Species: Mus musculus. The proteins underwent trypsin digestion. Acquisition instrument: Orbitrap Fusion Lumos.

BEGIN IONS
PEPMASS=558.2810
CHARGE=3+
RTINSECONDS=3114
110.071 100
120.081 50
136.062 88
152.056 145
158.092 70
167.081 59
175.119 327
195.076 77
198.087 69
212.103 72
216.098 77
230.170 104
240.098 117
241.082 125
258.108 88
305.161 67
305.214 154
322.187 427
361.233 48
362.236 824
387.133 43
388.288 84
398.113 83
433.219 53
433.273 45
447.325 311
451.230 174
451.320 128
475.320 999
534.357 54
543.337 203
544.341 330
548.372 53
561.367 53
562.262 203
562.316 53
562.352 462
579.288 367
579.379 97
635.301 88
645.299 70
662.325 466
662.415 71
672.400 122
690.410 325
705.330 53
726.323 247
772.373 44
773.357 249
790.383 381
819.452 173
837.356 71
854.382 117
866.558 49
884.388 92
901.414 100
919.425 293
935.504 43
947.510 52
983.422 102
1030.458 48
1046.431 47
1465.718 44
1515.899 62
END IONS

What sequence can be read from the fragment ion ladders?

The precursor at m/z 558.2810 with charge 3+ has a neutral mass of 1671.821 Da.

The y ions, taken from the C-terminus, build up from water plus a proton (19.018):
y1 175.119: +156.101 = R
y2 322.187: +147.068 = F
y3 451.230: +129.043 = E
y4 579.288: +128.058 = Q
y5 726.323: +147.035 = M(+15.99)
y6 854.382: +128.059 = Q
y7 983.422: +129.040 = E
Subtract the last y ion from the whole peptide (MH+): 689.41 = a gap, left open

With a proton (1.007) as the starting point, the b ladder from the N-terminus reads:
b1 362.236: +361.229 = G with the terminal +304.21
b2 475.320: +113.084 = L/I
b3 562.352: +87.032 = S
b4 690.410: +128.058 = Q
b5 819.452: +129.042 = E
b6 947.510: +128.058 = Q

Matched peptide: [TMTpro]-GISQEQM[Oxidation]QEFR. Calculated mass: 1671.821 Da. These steps cannot tell L from I.

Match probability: 99%
Ion assignments:
- imm. F, 120.081
- y1-NH3, 158.092
- y1, 175.119
- internal SQ-H2O, 198.087
- internal SQ, 216.098
- internal QE-H2O, 240.098
- internal QE, 258.108
- y2-NH3, 305.161
- whole tag, 305.214
- y2, 322.187
- b1, 362.236
- y3-H2O, 433.219
- a2, 447.325
- y3, 451.230
- b2, 475.320
- a3, 534.357
- b3-H2O, 544.341
- y4-NH3, 562.262
- b3, 562.352
- y4, 579.288
- y5-CH4SO, 662.325
- a4, 662.415
- b4-H2O, 672.400
- b4, 690.410
- y5, 726.323
- y6-CH4SO, 790.383
- b5, 819.452
- y6-NH3, 837.356
- y6, 854.382
- y7-CH4SO, 919.425
- b6, 947.510
- y7, 983.422